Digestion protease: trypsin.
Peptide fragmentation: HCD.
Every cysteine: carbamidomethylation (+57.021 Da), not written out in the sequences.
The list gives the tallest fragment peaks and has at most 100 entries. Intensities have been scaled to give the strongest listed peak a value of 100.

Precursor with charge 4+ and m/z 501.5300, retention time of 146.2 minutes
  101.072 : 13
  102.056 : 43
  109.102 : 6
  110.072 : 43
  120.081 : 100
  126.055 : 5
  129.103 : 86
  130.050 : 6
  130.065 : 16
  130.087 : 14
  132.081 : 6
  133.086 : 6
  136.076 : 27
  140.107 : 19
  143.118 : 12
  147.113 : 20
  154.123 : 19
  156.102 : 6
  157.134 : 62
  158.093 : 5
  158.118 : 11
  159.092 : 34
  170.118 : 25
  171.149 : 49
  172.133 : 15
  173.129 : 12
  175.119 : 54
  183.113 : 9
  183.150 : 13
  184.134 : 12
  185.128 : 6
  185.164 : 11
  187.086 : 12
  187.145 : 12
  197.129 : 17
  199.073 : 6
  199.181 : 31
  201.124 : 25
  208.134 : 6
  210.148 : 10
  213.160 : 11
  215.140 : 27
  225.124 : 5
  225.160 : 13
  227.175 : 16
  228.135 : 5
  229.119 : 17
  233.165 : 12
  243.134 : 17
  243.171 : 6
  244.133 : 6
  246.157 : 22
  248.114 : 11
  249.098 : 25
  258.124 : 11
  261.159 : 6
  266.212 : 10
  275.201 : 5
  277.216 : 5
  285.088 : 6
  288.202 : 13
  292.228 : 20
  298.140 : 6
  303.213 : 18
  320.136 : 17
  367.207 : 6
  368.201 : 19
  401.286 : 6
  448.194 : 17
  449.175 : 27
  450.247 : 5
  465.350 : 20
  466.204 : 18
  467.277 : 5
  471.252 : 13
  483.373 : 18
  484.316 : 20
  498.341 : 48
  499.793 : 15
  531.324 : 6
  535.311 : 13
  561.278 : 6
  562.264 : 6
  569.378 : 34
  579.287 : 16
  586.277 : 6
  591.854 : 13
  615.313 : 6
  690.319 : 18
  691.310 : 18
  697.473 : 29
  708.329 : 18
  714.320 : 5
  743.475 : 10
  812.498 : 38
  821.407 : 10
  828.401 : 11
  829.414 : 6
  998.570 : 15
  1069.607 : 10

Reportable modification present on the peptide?
Negative.

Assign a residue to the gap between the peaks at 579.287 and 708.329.
The gap comes to 129.042. The residue that fits is glutamate (E), residue mass 129.043.

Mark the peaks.
175.12 y1 +R, 288.20 y2 +L, 401.29 y3 +I, 498.34 y4 +P, 569.38 y5 +A, 697.47 y6 +K, 233.17 y6 3+, 812.50 y7 +D, 998.57 y8 +W, 499.79 y8 2+, 1069.61 y9 +A, 535.31 y9 2+, 591.85 y10 2+ +L, 466.20 b4, 579.29 b5 +I, 708.33 b6 +E, 821.41 b7 +I, 158.09 y1-NH3, 248.11 b2-H2O, 249.10 b2-NH3, 320.14 b3-NH3, 448.19 b4-H2O, 449.18 b4-NH3, 561.28 b5-H2O, 562.26 b5-NH3, 690.32 b6-H2O, 691.31 b6-NH3, 101.07 a1, 102.06 imm. E, 110.07 imm. H, 159.09 imm. W

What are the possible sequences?
QHAEIEILAWDKAPILR
Confidence in the match: 0.90